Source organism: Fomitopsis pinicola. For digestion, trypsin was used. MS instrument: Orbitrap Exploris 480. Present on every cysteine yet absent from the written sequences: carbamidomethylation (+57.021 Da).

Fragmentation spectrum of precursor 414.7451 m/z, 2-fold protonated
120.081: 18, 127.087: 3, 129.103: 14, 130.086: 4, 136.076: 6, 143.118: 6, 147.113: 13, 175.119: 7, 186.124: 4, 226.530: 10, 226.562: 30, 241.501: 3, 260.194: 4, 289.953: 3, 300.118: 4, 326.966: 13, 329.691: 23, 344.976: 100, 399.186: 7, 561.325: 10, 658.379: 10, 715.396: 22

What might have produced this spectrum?
LGPSDVLK
Match probability: 99%

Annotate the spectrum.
{"129.103": "y1-H2O", "130.086": "y1-NH3", "143.118": "a2", "147.113": "y1", "260.194": "y2", "300.118": "int(PSD)", "329.691": "y6++", "399.186": "int(PSDV)", "561.325": "y5", "658.379": "y6", "715.396": "y7"}

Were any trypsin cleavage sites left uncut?
Count: 0.

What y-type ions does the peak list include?
y1, y2, y5, y6 and y7.

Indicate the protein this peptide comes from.
Ribophorin II (DAEQUDRAFT_677061, A0A165M714, Daedalea quercina), residues 55 to 62 (shared; other genes: 1).